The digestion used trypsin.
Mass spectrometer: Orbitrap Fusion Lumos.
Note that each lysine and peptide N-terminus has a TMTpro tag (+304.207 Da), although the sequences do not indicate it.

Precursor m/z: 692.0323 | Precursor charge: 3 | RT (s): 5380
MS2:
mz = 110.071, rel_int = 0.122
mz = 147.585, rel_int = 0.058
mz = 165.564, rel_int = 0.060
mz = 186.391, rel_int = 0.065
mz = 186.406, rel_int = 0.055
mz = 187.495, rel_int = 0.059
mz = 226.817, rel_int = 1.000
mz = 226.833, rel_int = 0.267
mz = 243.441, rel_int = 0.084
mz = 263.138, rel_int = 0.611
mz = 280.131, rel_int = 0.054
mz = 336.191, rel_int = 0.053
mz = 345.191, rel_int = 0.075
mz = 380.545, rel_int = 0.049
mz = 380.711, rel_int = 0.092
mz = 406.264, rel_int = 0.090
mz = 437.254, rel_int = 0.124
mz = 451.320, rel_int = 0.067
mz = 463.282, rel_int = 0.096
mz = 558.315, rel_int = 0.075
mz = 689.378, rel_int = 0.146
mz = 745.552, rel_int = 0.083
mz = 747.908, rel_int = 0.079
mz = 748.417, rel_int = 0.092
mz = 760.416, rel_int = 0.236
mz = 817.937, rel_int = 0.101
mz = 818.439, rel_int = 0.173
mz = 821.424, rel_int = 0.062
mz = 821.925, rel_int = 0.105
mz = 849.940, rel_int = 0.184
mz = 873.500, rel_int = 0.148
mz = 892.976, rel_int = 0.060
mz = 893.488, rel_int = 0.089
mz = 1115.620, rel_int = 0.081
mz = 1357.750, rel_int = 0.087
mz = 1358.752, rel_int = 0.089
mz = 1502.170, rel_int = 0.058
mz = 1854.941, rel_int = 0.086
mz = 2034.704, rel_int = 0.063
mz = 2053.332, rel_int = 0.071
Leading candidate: TGPEAILELEHM[+15.9949]GLPF (98%)
Intensity explained: 41%; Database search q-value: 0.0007; Observed mass: 2073.075 Da; Cleavage: one end was not made by the enzyme; Order not shown by the fragments: P3-E4, L7-E8, L9-E10, P15-F16
Peak annotations: y2 = 263.138, b1 = 406.264, b2 = 463.282, b4 = 689.378, b5 = 760.416, b6 = 873.500, b8 = 1115.620, b10 = 1357.750, b11++ = 747.908, b12++ = 821.424, b13++ = 849.940, imm H = 110.071, b12++ M+1 = 821.925, b10 M+1 = 1358.752